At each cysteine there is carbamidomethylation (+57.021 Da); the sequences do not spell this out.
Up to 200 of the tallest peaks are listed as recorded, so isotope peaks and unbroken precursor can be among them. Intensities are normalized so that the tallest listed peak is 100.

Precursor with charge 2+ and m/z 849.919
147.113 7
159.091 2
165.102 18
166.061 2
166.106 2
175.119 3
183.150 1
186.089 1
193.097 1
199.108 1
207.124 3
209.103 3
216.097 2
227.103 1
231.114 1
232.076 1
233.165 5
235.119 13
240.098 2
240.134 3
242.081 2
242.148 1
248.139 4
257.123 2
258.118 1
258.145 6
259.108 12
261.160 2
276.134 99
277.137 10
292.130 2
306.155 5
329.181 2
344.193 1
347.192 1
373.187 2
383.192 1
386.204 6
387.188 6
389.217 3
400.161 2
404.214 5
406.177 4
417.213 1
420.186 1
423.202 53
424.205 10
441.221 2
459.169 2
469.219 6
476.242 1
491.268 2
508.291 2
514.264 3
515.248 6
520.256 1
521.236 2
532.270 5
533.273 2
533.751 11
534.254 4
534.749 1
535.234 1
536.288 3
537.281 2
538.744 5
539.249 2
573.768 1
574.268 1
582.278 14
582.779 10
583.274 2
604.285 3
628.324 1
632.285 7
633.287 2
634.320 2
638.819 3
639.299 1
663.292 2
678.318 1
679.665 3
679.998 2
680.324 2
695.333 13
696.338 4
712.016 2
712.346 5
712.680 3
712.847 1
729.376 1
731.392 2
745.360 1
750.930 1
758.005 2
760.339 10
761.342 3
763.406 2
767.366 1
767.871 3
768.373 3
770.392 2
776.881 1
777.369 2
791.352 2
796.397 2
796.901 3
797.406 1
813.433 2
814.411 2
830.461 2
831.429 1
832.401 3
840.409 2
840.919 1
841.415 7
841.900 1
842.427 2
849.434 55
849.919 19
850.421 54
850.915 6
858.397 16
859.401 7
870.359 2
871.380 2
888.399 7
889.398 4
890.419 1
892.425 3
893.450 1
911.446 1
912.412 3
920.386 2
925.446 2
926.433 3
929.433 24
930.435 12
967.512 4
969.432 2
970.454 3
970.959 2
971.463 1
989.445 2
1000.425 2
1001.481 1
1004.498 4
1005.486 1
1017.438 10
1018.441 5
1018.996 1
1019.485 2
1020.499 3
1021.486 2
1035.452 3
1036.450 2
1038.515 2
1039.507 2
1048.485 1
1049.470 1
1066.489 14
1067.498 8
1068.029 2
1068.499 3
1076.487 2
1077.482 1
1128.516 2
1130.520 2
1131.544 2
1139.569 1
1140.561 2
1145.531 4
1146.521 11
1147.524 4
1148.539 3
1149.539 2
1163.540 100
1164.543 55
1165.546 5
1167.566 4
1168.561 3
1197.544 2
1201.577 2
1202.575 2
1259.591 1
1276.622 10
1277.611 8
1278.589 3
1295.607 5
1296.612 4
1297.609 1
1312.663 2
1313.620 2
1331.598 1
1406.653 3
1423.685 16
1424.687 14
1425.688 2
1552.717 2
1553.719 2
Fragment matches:
  147.113 y1
  404.214 y3
  532.270 y4
  695.333 y5
  858.397 y6
  929.433 y7
  1066.489 y8
  533.751 y8(2+)
  1163.540 y9
  582.278 y9(2+)
  1276.622 y10
  638.819 y10(2+)
  276.134 b2
  423.202 b3
  536.288 b4
  770.392 b6
  1004.498 b8
  1167.566 b9
  1295.607 b10
  1423.685 b11
  712.346 b11(2+)
  1552.717 b12
  258.145 y2-18
  386.204 y3-18
  387.188 y3-17
  514.264 y4-18
  515.248 y4-17
  678.318 y5-17
  912.412 y7-17
  1048.485 y8-18
  1049.470 y8-17
  1145.531 y9-18
  1146.521 y9-17
  573.768 y9-17(2+)
  1259.591 y10-17
  767.366 y12-18(2+)
  258.118 b2-18
  259.108 b2-17
  406.177 b3-17
  1278.589 b10-17
  639.299 b10-18(2+)
  1406.653 b11-17
  248.139 a2
  508.291 a4
  1139.569 a9
  841.415 precursor-17(2+)
  849.919 precursor(2+)
  207.124 internal PH-28
  209.103 internal HA
  233.165 internal FL-28
  235.119 internal PH
  257.123 internal QQ
  261.160 internal FL
  292.130 internal YQ
  306.155 internal PHA
  389.217 internal QFL
  420.186 internal YQQ
  469.219 internal PHAY
  632.285 internal PHAYY
  760.339 internal PHAYYQ
  277.137 b2 13C
  424.205 b3 13C
  533.273 y4 13C
  534.254 y8(2+) 13C
  574.268 y9-17(2+) 13C
  582.779 y9(2+) 13C
  633.287 internal PHAYY 13C
  696.338 y5 13C
  712.847 b11(2+) 13C
  761.342 internal PHAYYQ 13C
  859.401 y6 13C
  930.435 y7 13C
  1067.498 y8 13C
  1068.499 y8 13C2
  1147.524 y9-17 13C
  1164.543 y9 13C
  1165.546 y9 13C2
  1168.561 b9 13C
  1296.612 b10 13C
  1297.609 b10 13C2
  1424.687 b11 13C
  1425.688 b11 13C2
  1553.719 b12 13C
Possible sequences:
#1 FQFLPHAYYQQEK (confidence 99%)
Modified residues: none
Chemical formula: C82H111N19O21
Theoretical neutral mass: 1697.8202 Da
Bond coverage: 11 of 12
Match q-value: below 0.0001
Protein match: DNA-directed RNA polymerase I subunit RPA1 (POLR1A, O95602)
Species: Homo sapiens
Residues the ladder does not order: F1-Q2

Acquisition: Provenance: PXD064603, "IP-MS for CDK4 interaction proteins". Organism of origin: Homo sapiens. Digestion enzyme: trypsin. Fragmentation was carried out by HCD, with Orbitrap Fusion Lumos as the instrument.